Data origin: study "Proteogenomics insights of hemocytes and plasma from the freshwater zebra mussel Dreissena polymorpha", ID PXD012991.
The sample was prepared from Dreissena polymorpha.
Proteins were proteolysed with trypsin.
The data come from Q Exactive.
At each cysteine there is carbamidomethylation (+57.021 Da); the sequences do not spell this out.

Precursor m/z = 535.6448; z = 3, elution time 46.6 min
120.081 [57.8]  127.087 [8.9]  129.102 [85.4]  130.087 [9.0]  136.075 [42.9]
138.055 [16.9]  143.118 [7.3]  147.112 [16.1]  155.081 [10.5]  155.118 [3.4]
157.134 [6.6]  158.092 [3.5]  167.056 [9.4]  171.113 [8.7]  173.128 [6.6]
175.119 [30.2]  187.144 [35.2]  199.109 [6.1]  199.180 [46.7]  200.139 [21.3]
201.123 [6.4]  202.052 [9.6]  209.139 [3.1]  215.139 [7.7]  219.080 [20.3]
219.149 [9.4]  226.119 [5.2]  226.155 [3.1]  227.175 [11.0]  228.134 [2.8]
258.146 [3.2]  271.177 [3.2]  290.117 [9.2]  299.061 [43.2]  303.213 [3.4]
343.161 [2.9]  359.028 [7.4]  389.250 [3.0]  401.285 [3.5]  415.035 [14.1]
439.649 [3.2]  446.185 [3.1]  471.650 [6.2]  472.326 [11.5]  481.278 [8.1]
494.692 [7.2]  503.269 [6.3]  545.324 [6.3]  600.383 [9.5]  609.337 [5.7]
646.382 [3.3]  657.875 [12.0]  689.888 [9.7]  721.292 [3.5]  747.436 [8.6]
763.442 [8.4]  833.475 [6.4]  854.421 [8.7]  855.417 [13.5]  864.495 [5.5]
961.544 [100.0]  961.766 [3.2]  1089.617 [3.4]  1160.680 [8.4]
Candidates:
  IIAM(+15.99)AKPTYQAILR, very high, 99%
Theoretical neutral mass: 1603.9120 Da
Precursor mass error: +0.4 ppm
Cleavages seen: 10 of 13
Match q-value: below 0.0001
From protein: U5 small nuclear ribonucleoprotein 200 kDa helicase (DPMN_166285, A0A9D4EYC9)
Residues: 1541-1554
Precursor neutral mass: 1603.913 Da
Stretches of unproven order: A3-M4
Fragment annotation:
175.119	y_1
401.285	y_3
472.326	y_4
600.383	y_5
763.442	y_6
864.495	y_7
961.544	y_8
481.278	y_8^2+
545.324	y_9^2+
1160.680	y_10
689.888	y_12^2+
227.175	b_2
503.269	b_9^2+
158.092	y_1-NH3
271.177	y_2-NH3
199.180	a_2
290.117	int(AM(+15.99)A)
136.075	Y immonium